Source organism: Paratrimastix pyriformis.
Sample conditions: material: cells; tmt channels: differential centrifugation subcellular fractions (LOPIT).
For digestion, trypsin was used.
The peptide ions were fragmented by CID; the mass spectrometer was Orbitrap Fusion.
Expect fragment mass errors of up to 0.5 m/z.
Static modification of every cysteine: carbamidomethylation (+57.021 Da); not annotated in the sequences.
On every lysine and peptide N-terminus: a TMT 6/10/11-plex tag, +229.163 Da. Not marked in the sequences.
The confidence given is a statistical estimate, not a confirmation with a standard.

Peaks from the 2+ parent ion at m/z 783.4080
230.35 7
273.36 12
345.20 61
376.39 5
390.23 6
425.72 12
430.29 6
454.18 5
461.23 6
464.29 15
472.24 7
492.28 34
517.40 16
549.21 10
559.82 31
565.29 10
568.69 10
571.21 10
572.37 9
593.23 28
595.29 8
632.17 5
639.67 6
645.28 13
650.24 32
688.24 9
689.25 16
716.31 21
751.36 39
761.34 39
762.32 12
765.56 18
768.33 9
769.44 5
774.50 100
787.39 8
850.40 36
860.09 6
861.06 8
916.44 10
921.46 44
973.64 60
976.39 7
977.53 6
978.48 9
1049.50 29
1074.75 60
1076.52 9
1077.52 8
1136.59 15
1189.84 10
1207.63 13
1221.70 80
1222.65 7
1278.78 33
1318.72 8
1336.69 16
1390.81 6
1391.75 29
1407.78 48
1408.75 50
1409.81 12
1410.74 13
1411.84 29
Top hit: DFTGEAAQSAALR
Probability correct: 0.99
Modifications: only the fixed ones | Bond coverage: 12 of 12 | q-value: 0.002 | Organism: Paratrimastix pyriformis
Annotation:
y(4) 430.29
y(5) 517.40
y(6) 645.28
y(7) 716.31
y(8) 787.39
y(9) 916.44
y(10) 973.64
y(11) 1074.75
y(12) 1221.70
b(1) 345.20
b(2) 492.28
b(3) 593.23
b(4) 650.24
b(6) 850.40
b(7) 921.46
b(8) 1049.50
b(9) 1136.59
b(10) 1207.63
b(11) 1278.78
b(12) 1391.75
b(4)-H2O 632.17
b(5)-H2O 761.34
a(2) 464.29
a(3) 565.29
a(5) 751.36
parent-H2O++ 774.50
b(5)-H2O isotope 762.32
y(12) isotope 1222.65